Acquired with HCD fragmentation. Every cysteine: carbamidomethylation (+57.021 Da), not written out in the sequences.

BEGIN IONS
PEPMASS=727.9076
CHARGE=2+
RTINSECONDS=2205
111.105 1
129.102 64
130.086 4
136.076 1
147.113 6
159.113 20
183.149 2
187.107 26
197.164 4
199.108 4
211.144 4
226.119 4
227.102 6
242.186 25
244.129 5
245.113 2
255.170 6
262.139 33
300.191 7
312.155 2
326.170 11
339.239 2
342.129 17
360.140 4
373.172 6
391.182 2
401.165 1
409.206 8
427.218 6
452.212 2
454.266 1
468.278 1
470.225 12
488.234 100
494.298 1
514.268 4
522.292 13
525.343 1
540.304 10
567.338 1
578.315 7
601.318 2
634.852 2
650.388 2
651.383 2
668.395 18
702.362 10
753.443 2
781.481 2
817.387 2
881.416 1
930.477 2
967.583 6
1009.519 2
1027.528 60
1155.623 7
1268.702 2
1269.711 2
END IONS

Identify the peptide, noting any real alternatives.
SVIKPLDTIPEDK
Chance of being right: 99%

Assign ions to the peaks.
147.113: y1
262.139: y2
391.182: y3
488.234: y4
601.318: y5
702.362: y6
817.387: y7
930.477: y8
1027.528: y9
514.268: y9^2+
1155.623: y10
578.315: y10^2+
1268.702: y11
634.852: y11^2+
187.107: b2
300.191: b3
525.343: b5
753.443: b7
967.583: b9
129.102: y1-H2O
130.086: y1-NH3
244.129: y2-H2O
245.113: y2-NH3
373.172: y3-H2O
470.225: y4-H2O
1009.519: y9-H2O
159.113: a2
183.149: int PL-CO
199.108: int PE-CO
211.144: int PL
227.102: int PE
242.186: int IK
326.170: int PLD
339.239: int IKP
342.129: int PED
427.218: int PLDT
454.266: int KPLD
540.304: int PLDTI
1269.711: y11 isotope